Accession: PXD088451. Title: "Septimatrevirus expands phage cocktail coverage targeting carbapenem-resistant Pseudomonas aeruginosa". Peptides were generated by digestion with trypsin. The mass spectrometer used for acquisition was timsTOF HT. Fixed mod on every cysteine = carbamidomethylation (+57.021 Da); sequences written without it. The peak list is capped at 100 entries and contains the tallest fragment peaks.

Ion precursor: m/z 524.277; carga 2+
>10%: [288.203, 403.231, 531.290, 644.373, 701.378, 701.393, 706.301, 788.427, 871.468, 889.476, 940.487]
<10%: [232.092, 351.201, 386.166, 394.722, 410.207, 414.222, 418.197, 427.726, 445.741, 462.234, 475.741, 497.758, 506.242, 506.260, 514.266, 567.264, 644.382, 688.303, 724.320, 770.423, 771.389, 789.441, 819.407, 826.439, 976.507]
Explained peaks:
* 288.203 = y2 +LR
* 403.231 = y3 +D
* 531.290 = y4 +Q
* 644.373 = y5 +L
* 701.393 = y6 +G
* 351.201 = y6++
* 788.427 = y7 +S
* 394.722 = y7++
* 889.476 = y8 +T
* 976.507 = y9 +S
* 514.266 = y4-NH3
* 770.423 = y7-H2O
* 871.468 = y8-H2O
* 386.166 = b5-H2O
Likeliest peptide: ASTSGLQDLR
Estimated confidence: 99%
Modifications: none | Formula: C42H74N14O17 | Matched intensity: 74% | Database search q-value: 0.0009 | From protein: Internal (Core) protein (A0A6M4B765) | Protein positions: 36-45 | Precursor neutral mass: 1046.539 Da | Cleavage: one end was not made by the enzyme | Order not shown by the fragments: L9-R10